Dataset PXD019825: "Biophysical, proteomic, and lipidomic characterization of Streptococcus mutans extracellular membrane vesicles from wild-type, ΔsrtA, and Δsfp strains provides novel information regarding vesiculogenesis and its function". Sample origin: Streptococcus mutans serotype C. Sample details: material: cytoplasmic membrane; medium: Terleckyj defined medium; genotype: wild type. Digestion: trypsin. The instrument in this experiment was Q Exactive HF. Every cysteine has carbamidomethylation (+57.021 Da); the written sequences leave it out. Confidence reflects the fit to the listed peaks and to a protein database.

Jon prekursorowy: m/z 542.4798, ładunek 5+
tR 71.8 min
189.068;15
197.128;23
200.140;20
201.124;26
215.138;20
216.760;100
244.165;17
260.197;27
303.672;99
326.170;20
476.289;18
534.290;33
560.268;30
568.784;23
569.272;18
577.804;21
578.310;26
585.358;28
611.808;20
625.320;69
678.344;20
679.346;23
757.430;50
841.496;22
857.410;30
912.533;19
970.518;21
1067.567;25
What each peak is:
y2	260.197
y9++	534.290
b10-H2O++	568.784
b10-NH3++	569.272
y10++	577.804
y10++ M+1	578.310
b11-H2O++	625.320
y8	970.518
y9	1067.567
Sequence: QPDSKNHFLSLVGMSPEETHTILK
Certainty: 60%
Alternative assignments: another sequence or form - 40%